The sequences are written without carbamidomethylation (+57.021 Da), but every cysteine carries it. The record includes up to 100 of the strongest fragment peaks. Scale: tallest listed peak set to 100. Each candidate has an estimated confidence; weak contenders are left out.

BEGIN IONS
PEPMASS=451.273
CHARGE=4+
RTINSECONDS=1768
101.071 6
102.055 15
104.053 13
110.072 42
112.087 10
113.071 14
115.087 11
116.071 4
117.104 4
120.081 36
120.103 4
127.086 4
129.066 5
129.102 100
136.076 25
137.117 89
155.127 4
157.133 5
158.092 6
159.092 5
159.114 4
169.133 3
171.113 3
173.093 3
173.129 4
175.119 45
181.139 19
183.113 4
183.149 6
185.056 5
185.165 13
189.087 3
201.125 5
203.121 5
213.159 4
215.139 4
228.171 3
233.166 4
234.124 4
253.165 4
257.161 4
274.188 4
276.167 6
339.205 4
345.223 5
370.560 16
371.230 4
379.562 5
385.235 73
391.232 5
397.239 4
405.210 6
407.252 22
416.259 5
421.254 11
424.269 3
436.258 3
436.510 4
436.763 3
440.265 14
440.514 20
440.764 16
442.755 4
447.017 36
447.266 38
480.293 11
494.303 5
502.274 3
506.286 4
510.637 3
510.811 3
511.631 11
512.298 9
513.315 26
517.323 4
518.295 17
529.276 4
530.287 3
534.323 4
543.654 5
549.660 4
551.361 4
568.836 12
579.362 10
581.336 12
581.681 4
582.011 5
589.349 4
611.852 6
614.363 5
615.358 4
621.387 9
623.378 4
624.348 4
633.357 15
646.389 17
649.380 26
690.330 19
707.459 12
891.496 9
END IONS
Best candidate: RIHLELRNRTPAAVR
Posterior probability: 99%
Theoretical neutral mass: 1801.0547 Da
Cleavages seen: 10 of 14
Order taken from the database: R1-I2, L4-E5, L6-R7, N8-R9
Peaks accounted for: 102.055 (E immonium), 110.072 (H immonium), 112.087 (R-NH3 immonium), 127.086 (b2-NH3++), 158.092 (y1-NH3+), 175.119 (y1+), 253.165 (b2-NH3+), 257.161 (y5++), 274.188 (y2+), 339.205 (int(PAAV)), 345.223 (y3+), 385.235 (y10+++), 407.252 (b3+), 416.259 (y4+), 442.755 (y8++), 447.017 (prec-NH3++++), 447.266 (prec-NH3++++ iso1), 511.631 (y13+++), 512.298 (y9-NH3++), 513.315 (y5+), 568.836 (y10-NH3++), 614.363 (y6+), 621.387 (a5+), 633.357 (y11-NH3++), 649.380 (b5+)

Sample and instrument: Taxonomy: Homo sapiens. Conditions of this sample: strain: MCF-7; material: cell lysate; method: SILAC, Q Exactive; silac pair: MCF-7 vs MCF-7 control. Digestion: trypsin. The spectra were recorded with HCD fragmentation.